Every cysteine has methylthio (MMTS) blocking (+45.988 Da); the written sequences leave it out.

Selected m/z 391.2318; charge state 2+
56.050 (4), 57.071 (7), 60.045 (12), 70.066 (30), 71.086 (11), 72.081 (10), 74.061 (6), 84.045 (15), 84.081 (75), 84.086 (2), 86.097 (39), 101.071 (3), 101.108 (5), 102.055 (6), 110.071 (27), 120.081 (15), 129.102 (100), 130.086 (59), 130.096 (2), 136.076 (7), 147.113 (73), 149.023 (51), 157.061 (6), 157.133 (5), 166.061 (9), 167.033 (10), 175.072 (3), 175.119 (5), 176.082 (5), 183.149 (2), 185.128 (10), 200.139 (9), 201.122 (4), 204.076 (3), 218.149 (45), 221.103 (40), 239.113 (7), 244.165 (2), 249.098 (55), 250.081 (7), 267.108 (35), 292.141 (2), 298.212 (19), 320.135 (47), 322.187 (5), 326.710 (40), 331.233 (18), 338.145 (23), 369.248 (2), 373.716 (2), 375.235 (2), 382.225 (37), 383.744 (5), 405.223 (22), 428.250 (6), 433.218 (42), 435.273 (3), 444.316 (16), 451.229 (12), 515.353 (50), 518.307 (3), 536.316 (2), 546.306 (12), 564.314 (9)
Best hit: EHALLAK
ID confidence: very strong, 99%
Alternative assignments: -
Mods: none
Calculated mass: 780.4494 Da
Precursor mass error: -0.4 ppm
Intensity explained: 75%
Bond coverage: 6 of 6
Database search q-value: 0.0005
Organism: Saccharomyces cerevisiae
Order taken from the database: none
Fragment assignments:
m/z 84.05: immonium E-H2O
m/z 84.08: immonium K-NH3
m/z 86.10: immonium L/I
m/z 101.11: immonium K
m/z 102.06: a1
m/z 110.07: immonium H
m/z 129.10: y1-H2O
m/z 130.09: y1-NH3
m/z 147.11: y1
m/z 157.13: int. AL-CO
m/z 185.13: int. AL
m/z 200.14: y2-H2O
m/z 201.12: y2-NH3
m/z 218.15: y2
m/z 239.11: a2
m/z 249.10: b2-H2O
m/z 267.11: b2
m/z 298.21: int. ALL
m/z 320.14: b3-H2O
m/z 322.19: int. HAL
m/z 326.71: y6++
m/z 331.23: y3
m/z 338.15: b3
m/z 369.25: int. ALLA
m/z 382.23: prec-H2O++
m/z 433.22: b4-H2O
m/z 435.27: int. HALL
m/z 444.32: y4
m/z 451.23: b4
m/z 515.35: y5
m/z 536.32: a5
m/z 546.31: b5-H2O
m/z 564.31: b5

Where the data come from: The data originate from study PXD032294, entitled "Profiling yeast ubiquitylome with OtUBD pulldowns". Organism: Saccharomyces cerevisiae. Yeast grown in YPD to mid-log phase and lysed by cryogrinding with NEM. Lysate was native or urea-denatured, then pulled down with OtUBD or control resin and eluted with glycine pH 2.5. Proteins were MMTS-alkylated, trypsin-digested and analysed by LC-MS/MS on a Q Exactive. Recorded for this sample: material: whole cell lysate, affinity pulldown eluate; medium: YPD; time: mid-exponential phase. Proteolytic enzyme: trypsin. MS used: Q Exactive.